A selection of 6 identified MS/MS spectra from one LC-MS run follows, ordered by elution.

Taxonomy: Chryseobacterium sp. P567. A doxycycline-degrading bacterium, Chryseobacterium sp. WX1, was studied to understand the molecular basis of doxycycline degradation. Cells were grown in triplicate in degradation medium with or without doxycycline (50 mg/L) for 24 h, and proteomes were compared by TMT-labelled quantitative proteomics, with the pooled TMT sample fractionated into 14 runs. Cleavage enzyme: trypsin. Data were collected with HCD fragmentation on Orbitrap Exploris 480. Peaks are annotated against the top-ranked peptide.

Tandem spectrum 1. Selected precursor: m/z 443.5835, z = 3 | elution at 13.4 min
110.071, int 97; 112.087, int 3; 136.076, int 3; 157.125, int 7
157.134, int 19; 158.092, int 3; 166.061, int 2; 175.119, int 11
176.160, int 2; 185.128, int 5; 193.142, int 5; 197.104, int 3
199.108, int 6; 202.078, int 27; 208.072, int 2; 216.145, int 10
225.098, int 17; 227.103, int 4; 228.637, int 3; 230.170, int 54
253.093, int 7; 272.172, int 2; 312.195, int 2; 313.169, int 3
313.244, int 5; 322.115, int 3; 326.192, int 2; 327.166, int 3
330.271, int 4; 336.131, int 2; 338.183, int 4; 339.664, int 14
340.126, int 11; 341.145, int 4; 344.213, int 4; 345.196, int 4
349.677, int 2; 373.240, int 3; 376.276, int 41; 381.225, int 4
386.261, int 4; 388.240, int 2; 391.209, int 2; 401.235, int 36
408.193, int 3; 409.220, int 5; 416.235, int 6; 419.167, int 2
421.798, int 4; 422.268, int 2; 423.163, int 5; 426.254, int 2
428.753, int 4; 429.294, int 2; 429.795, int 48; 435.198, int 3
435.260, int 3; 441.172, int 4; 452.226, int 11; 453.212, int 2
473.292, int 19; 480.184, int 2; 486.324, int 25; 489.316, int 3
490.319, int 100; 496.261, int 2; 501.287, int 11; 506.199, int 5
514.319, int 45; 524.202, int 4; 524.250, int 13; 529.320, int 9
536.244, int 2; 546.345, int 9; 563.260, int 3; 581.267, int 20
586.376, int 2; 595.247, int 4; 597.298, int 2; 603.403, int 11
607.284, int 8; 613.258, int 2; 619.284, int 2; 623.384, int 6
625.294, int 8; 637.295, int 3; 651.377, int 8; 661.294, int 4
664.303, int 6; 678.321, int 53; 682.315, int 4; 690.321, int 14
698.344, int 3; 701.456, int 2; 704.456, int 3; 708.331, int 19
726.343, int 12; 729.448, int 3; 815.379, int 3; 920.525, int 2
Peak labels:
376.276	y1 +K[TMT6plex]
490.319	y2 +N
603.403	y3 +L
704.456	y4 +T
920.525	y6 +DT
185.128	b2 +AL
409.220	b4 +SH
524.250	b5 +D
625.294	b6 +T
726.343	b7 +T
473.292	y2-NH3
586.376	y3-NH3
344.213	y4-NH3++
391.209	b4-H2O
607.284	b6-H2O
708.331	b7-H2O
157.134	a2
381.225	a4
597.298	a6
698.344	a7
322.115	int SHD-H2O
338.183	int LSH
340.126	int SHD
441.172	int SHDT
453.212	int LSHD
110.071	Imm-H
230.170	intact tag
Candidates:
  ALSHDTTLNK[TMT6plex]	99%
Monoisotopic mass: 1327.7299 Da
Precursor mass error: -0.9 ppm
Matched intensity: 45%
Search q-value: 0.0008
Residues whose order the peaks leave open: A1-L2, S3-H4

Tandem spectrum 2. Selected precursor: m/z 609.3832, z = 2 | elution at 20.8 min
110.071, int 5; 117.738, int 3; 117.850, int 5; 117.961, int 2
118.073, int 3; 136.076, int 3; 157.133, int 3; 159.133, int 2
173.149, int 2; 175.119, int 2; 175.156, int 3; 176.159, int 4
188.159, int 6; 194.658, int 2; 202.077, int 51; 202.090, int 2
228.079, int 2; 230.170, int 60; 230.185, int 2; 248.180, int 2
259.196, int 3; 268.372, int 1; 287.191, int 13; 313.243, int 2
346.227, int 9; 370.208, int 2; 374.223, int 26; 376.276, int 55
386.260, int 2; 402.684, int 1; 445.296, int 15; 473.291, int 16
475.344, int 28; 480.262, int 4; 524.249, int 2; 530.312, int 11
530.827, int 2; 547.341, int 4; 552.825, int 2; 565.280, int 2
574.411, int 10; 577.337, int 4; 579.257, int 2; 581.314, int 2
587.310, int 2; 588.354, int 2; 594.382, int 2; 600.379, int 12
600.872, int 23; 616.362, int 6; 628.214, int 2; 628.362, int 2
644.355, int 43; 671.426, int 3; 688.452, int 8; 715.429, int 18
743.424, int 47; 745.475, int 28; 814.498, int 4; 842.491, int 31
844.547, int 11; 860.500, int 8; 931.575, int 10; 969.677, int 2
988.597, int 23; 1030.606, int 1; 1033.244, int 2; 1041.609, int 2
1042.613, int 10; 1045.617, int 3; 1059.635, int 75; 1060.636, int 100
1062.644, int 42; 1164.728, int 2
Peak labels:
376.276	y1 +K[TMT6plex]
475.344	y2 +V
574.411	y3 +V
688.452	y4 +N
745.475	y5 +G
844.547	y6 +V
931.575	y7 +S
287.191	b1 +[TMT6plex]-G
374.223	b2 +S
473.291	b3 +V
530.312	b4 +G
644.355	b5 +N
743.424	b6 +V
842.491	b7 +V
671.426	y4-NH3
259.196	a1
346.227	a2
445.296	a3
616.362	a5
715.429	a6
814.498	a7
600.379	precursor-H2O++
600.872	precursor-NH3++
370.208	int VGNV
230.170	intact tag
Candidates:
  [TMT6plex]-GSVGNVVK[TMT6plex]	99%
Monoisotopic mass: 1216.7545 Da
Precursor mass error: -2.2 ppm
Matched intensity: 54%
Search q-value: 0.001
Specificity: one end was not made by the enzyme
Residues whose order the peaks leave open: none

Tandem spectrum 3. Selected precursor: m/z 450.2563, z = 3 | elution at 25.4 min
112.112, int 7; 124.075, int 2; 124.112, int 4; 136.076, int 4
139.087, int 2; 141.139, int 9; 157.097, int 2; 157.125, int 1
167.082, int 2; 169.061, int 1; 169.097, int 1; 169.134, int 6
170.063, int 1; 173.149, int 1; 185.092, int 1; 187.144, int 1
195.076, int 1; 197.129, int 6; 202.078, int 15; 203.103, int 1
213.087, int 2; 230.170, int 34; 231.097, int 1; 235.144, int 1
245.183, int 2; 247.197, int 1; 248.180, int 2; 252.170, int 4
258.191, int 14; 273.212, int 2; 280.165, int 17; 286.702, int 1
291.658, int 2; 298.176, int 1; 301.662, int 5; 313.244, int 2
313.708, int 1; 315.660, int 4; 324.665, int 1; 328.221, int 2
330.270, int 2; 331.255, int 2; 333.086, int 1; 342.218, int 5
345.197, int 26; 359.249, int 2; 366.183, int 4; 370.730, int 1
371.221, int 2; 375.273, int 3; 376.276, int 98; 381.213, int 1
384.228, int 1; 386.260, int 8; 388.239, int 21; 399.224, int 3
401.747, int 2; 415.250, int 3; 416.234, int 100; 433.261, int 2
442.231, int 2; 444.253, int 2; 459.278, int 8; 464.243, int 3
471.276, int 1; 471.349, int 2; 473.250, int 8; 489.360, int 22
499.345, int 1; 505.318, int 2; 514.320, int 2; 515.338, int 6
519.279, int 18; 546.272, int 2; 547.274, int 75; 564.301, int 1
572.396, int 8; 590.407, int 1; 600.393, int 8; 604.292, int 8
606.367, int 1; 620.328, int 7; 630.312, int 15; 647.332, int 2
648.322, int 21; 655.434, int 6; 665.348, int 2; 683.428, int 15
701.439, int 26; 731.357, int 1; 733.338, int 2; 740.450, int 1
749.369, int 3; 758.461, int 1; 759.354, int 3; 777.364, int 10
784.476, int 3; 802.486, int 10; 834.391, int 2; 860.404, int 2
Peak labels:
376.276	y1 +K[TMT6plex]
489.360	y2 +L
245.183	y2++
572.396	y3 +T[Dehydrated]
286.702	y3++
701.439	y4 +E
802.486	y5 +T
401.747	y5++
345.197	b1 +[TMT6plex]-D
416.234	b2 +A
547.274	b3 +M
648.322	b4 +T
777.364	b5 +E
860.404	b6 +T[Dehydrated]
359.249	y1-NH3
471.349	y2-H2O
683.428	y4-H2O
342.218	y4-H2O++
784.476	y5-H2O
630.312	b4-H2O
759.354	b5-H2O
388.239	a2
519.279	a3
620.328	a4
749.369	a5
444.253	precursor-H2O+++
169.134	int T[Dehydrated]L-CO
185.092	int ET[Dehydrated]-CO
195.076	int ET[Dehydrated]-H2O
197.129	int T[Dehydrated]L
203.103	int TE-CO
213.087	int ET[Dehydrated]
231.097	int TE
230.170	intact tag
Candidates:
  [TMT6plex]-DAMTET[Dehydrated]LK[TMT6plex]	90%
Monoisotopic mass: 1347.7474 Da
Precursor mass error: -0.2 ppm
Matched intensity: 71%
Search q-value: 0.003
Residues whose order the peaks leave open: none

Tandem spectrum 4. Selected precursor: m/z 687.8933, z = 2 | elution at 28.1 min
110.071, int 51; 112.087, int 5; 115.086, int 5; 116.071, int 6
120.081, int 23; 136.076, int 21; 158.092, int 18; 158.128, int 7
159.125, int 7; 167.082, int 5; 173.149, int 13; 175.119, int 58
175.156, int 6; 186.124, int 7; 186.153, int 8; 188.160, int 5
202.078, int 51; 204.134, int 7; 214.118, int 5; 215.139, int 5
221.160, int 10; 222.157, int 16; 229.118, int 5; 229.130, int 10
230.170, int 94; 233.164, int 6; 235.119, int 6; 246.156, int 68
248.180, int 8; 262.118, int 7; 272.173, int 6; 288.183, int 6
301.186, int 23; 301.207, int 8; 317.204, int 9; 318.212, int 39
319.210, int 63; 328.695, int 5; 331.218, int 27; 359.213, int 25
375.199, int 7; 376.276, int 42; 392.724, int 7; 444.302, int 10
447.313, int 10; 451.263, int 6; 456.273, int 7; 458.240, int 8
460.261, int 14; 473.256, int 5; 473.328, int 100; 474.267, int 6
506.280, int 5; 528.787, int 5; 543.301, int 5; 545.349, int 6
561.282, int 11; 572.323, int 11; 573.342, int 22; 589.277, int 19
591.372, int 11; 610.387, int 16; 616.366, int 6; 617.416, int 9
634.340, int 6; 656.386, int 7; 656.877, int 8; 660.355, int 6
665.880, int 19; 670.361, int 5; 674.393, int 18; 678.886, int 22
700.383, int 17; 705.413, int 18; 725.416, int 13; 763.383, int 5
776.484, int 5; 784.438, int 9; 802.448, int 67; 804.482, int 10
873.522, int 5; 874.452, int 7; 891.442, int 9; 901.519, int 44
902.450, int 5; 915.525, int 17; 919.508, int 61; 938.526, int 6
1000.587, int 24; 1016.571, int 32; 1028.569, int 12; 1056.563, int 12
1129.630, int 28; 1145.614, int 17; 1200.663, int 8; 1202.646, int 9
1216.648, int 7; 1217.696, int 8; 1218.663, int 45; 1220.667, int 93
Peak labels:
175.119	y1 +R
246.156	y2 +A
375.199	y3 +E
474.267	y4 +V
915.525	y8
1016.571	y9 +T
359.213	b1 +[TMT6plex]-E
460.261	b2 +T
573.342	b3 +L
674.393	b4 +T
802.448	b5 +Q
901.519	b6 +V
1000.587	b7 +V
1129.630	b8 +E
1200.663	b9 +A
158.092	y1-NH3
229.130	y2-NH3
656.386	b4-H2O
784.438	b5-H2O
331.218	a1
545.349	a3
873.522	a6
678.886	precursor-H2O++
112.087	Imm-R-NH3
230.170	intact tag
Candidates:
  [TMT6plex]-ETLTQVVEAR	99%
Monoisotopic mass: 1373.7717 Da
Precursor mass error: +0.2 ppm
Matched intensity: 36%
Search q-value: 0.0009
Specificity: one end was not made by the enzyme
Residues whose order the peaks leave open: none

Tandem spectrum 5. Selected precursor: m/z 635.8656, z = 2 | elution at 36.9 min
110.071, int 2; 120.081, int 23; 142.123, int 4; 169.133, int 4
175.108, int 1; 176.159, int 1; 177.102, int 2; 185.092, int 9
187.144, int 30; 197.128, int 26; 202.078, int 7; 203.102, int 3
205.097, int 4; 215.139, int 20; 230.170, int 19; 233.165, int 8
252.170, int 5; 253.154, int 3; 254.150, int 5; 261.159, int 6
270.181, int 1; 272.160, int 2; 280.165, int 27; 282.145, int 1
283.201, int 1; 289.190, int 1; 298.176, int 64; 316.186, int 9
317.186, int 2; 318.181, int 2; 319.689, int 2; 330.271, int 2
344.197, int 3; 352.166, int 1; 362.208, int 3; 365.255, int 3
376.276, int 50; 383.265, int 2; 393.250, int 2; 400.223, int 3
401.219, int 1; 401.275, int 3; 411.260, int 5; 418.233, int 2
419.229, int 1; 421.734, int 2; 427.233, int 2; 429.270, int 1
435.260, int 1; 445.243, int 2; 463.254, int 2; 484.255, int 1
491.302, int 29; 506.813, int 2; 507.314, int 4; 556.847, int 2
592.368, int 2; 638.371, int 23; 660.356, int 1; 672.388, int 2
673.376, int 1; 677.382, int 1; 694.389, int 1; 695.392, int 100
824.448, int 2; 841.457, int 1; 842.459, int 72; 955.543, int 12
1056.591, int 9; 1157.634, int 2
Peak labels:
376.276	y1 +K[TMT6plex]
491.302	y2 +D
638.371	y3 +F
695.392	y4 +G
842.459	y5 +F
421.734	y5++
955.543	y6 +L
1056.591	y7 +T
1157.634	y8 +T
215.139	b2 +IT
316.186	b3 +T
429.270	b4 +L
677.382	y4-H2O
824.448	y5-H2O
197.128	b2-H2O
298.176	b3-H2O
411.260	b4-H2O
187.144	a2
401.275	a4
175.108	int TT-CO
177.102	int FG-CO
185.092	int TT-H2O
203.102	int TT
205.097	int FG
233.165	int LF-CO
261.159	int LF
318.181	int LFG
344.197	int TLF-H2O
352.166	int FGF
362.208	int TLF
419.229	int TLFG
463.254	int TTLF
120.081	Imm-F
230.170	intact tag
Candidates:
  ITTLFGFDK[TMT6plex]	99%
Monoisotopic mass: 1269.7172 Da
Precursor mass error: -0.4 ppm
Matched intensity: 84%
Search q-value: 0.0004
Residues whose order the peaks leave open: none

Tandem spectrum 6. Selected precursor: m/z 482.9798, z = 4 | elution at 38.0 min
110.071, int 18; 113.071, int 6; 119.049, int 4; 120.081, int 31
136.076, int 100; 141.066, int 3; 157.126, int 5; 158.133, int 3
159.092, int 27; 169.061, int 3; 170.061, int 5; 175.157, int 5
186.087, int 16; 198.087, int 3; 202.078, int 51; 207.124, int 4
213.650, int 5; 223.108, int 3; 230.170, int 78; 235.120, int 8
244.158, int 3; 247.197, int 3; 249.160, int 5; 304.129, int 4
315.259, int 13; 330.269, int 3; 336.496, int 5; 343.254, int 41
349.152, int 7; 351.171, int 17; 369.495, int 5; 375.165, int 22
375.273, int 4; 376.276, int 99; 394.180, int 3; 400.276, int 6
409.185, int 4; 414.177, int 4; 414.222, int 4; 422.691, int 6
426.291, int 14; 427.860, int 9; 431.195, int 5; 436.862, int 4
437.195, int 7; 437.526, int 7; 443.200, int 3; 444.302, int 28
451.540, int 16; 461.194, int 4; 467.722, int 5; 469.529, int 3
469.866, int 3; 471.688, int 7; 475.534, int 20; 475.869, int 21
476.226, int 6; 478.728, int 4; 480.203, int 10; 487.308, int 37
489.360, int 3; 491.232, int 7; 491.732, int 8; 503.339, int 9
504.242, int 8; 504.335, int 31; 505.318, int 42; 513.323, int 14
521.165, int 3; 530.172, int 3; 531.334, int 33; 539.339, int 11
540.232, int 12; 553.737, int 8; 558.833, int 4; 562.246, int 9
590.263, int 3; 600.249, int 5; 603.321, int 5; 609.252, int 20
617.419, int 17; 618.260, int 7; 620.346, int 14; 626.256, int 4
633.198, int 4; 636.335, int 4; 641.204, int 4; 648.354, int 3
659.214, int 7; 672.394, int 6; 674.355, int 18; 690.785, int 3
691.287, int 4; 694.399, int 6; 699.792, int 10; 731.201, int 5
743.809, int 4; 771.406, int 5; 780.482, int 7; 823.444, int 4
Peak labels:
376.276	y1 +K[TMT6plex]
505.318	y2 +E
620.346	y3 +D
480.203	y5++ +D[Cation:Ca]W
553.737	y6++ +F
618.260	y7++ +E
699.792	y8++ +Y
343.254	b1 +[TMT6plex]-I
444.302	b2 +T
531.334	b3 +S
694.399	b4 +Y
823.444	b5 +E
487.308	y2-H2O
244.158	y2-H2O++
603.321	y3-NH3
471.688	y5-NH3++
609.252	y7-H2O++
690.785	y8-H2O++
426.291	b2-H2O
513.323	b3-H2O
315.259	a1
503.339	a3
478.728	precursor-NH3++++
120.081	Imm-F
136.076	Imm-Y
159.092	Imm-W
230.170	intact tag
691.287	y8-H2O++ M+1
Candidates:
  [TMT6plex]-ITSYEFDWDEK[TMT6plex] with a calcium ion in place of two protons (+37.947 Da) (unlocalised)	90%
From protein: S9 family peptidase (EU348_11230, A0A411DMX8)
Residues: 182-192